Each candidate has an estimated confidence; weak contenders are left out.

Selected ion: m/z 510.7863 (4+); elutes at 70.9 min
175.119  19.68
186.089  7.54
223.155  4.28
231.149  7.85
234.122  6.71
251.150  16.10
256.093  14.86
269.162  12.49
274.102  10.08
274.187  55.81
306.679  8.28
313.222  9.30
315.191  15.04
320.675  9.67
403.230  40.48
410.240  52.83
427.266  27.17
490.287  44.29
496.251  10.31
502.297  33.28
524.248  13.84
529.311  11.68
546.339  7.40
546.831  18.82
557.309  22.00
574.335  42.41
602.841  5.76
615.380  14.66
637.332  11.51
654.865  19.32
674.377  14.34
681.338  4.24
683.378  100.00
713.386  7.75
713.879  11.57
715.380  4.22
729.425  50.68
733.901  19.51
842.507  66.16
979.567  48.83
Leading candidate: KLANFTGSELHLNIVEVR
Est. probability: 99%
Modified residues: none
Molecular formula: C91H150N26O27
Calculated mass: 2039.1164 Da
Precursor error: -0.1 ppm
Bonds covered: 14 of 17
Protein: Small ribosomal subunit protein uS3 (rpsC, A1B033)
Protein's organism: Paracoccus denitrificans
Peak labels:
175.119  19.68 <y1>
186.089  7.54 <AN internal>
223.155  4.28 <LH-CO internal>
231.149  7.85 <?>
234.122  6.71 <?>
251.150  16.10 <LH internal>
256.093  14.86 <GSE-H2O internal>
269.162  12.49 <?>
274.102  10.08 <GSE internal>
274.187  55.81 <y2>
306.679  8.28 <?>
313.222  9.30 <b3>
315.191  15.04 <?>
320.675  9.67 <?>
403.230  40.48 <y3>
410.240  52.83 <b4-NH3>
427.266  27.17 <b4>
490.287  44.29 <y8++>
496.251  10.31 <?>
502.297  33.28 <y4>
524.248  13.84 <?>
529.311  11.68 <?>
546.339  7.40 <a5>
546.831  18.82 <y9++>
557.309  22.00 <b5-NH3>
574.335  42.41 <b5>
602.841  5.76 <y10-NH3++>
615.380  14.66 <y5>
637.332  11.51 <?>
654.865  19.32 <y11++>
674.377  14.34 <y12-H2O++>
681.338  4.24 <?>
683.378  100.00 <y12++>
713.386  7.75 <?>
713.879  11.57 <?>
715.380  4.22 <b7-NH3>
729.425  50.68 <y6>
733.901  19.51 <y13++>
842.507  66.16 <y7>
979.567  48.83 <y8>

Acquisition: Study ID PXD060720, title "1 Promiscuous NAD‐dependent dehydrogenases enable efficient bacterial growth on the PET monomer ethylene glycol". Derived from Paracoccus denitrificans SD1. Sample details: material: cells. enzyme=trypsin. Instrument and fragmentation method: Orbitrap Exploris 480, HCD.